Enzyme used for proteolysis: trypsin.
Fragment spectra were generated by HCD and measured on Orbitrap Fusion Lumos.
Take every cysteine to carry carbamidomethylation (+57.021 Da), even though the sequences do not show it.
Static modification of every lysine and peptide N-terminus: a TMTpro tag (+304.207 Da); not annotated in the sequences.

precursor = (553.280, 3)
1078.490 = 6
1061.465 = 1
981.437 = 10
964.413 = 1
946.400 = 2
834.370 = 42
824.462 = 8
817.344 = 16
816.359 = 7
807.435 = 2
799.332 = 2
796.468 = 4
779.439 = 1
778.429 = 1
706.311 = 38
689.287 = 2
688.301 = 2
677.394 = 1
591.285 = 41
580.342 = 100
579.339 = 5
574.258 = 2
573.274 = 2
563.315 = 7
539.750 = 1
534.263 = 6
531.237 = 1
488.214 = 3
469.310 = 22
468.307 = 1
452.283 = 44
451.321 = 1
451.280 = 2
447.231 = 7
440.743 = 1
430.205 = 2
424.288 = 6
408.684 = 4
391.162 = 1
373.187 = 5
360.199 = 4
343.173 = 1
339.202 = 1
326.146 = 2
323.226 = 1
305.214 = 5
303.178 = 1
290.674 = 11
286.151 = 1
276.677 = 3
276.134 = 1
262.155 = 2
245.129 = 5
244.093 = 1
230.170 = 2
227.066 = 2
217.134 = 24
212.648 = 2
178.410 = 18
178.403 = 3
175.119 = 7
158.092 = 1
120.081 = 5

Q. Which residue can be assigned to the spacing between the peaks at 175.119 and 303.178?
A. Spacing 128.059 -> glutamine (Q), residue mass 128.059.

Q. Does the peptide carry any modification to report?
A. Nope.

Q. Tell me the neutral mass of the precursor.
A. The value is 1656.818 Da, the product of (m/z − 1.00728) and 3.

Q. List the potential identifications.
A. FQPFQDGSSGQR
Assignment confidence: 99%
Runners-up: none found

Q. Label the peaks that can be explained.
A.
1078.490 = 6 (y10)
1061.465 = 1 (y10-NH3)
981.437 = 10 (y9)
964.413 = 1 (y9-NH3)
946.400 = 2 (n/a)
834.370 = 42 (y8)
824.462 = 8 (b4)
817.344 = 16 (y8-NH3)
816.359 = 7 (y8-H2O)
807.435 = 2 (b4-NH3)
799.332 = 2 (n/a)
796.468 = 4 (a4)
779.439 = 1 (n/a)
778.429 = 1 (n/a)
706.311 = 38 (y7)
689.287 = 2 (y7-NH3)
688.301 = 2 (y7-H2O)
677.394 = 1 (b3)
591.285 = 41 (y6)
580.342 = 100 (b2)
579.339 = 5 (n/a)
574.258 = 2 (y6-NH3)
573.274 = 2 (y6-H2O)
563.315 = 7 (b2-NH3)
539.750 = 1 (y10++)
534.263 = 6 (y5)
531.237 = 1 (y10-NH3++)
488.214 = 3 (internal PFQD)
469.310 = 22 (n/a)
468.307 = 1 (n/a)
452.283 = 44 (b1)
451.321 = 1 (n/a)
451.280 = 2 (n/a)
447.231 = 7 (y4)
440.743 = 1 (n/a)
430.205 = 2 (y4-NH3)
424.288 = 6 (a1)
408.684 = 4 (y8-H2O++)
391.162 = 1 (internal FQD)
373.187 = 5 (internal QPF)
360.199 = 4 (y3)
343.173 = 1 (y3-NH3)
339.202 = 1 (n/a)
326.146 = 2 (n/a)
323.226 = 1 (n/a)
305.214 = 5 (cleaved tag)
303.178 = 1 (y2)
290.674 = 11 (n/a)
286.151 = 1 (y2-NH3)
276.677 = 3 (n/a)
276.134 = 1 (internal FQ)
262.155 = 2 (n/a)
245.129 = 5 (internal PF)
244.093 = 1 (internal QD)
230.170 = 2 (n/a)
227.066 = 2 (n/a)
217.134 = 24 (internal PF-CO)
212.648 = 2 (n/a)
178.410 = 18 (n/a)
178.403 = 3 (n/a)
175.119 = 7 (y1)
158.092 = 1 (y1-NH3)
120.081 = 5 (F immonium)

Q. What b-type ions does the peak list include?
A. b1, b2, b3 and b4.

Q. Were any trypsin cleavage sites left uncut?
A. Count: 0.